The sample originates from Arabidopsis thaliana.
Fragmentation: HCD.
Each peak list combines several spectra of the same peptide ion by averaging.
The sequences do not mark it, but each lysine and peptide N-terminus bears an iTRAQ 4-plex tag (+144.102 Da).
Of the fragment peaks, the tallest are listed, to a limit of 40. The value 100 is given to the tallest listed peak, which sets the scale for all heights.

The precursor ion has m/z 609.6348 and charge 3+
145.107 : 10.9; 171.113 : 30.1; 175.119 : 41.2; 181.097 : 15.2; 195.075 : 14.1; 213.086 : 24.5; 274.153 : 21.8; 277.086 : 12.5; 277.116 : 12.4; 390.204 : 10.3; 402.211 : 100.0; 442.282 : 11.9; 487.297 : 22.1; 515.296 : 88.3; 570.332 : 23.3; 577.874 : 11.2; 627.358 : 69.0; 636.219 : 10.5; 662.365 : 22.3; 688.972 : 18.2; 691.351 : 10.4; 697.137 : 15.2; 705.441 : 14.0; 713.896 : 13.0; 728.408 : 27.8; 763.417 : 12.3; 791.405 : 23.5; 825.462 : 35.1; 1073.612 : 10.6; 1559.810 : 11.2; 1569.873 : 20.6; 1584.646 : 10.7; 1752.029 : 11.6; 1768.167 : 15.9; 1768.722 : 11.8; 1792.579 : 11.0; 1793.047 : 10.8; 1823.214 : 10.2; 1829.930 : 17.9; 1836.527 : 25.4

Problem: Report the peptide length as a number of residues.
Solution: The peptide has 15 residues.

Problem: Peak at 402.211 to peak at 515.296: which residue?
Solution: Gap of 113.085 observed, consistent with residue mass 113.084 for leucine or isoleucine (L/I).

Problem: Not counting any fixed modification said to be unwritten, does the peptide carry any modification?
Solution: Yes. Reportable: oxidation on M6 and oxidation on M14.

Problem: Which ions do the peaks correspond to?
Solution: 402.211: b2+ | 515.296: b3+ | 627.358: y7-CH4SO+ | 175.119: y1+ | 825.462: y9-CH4SO+ | 728.408: y8-CH4SO+ | 791.405: b5+ | 570.332: y6-CH4SO+ | 662.365: b4+ | 487.297: a3+ | 274.153: b1+ | 763.417: a5+ | 442.282: y4-CH4SO+ | 145.107: cleaved tag | 691.351: y7+ | 390.204: int IFE

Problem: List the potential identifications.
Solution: EQIFEM[Oxidation]PTGGAAIM[Oxidation]R, 99%

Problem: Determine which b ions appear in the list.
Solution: b1, b2, b3, b4 and b5.

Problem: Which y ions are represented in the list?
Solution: y1 and y7.

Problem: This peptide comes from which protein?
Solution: Photosystem I reaction center subunit II-1, chloroplastic (psaD1, Q9S7H1), residues 107 to 121; number of other genes with the same peptide: 1.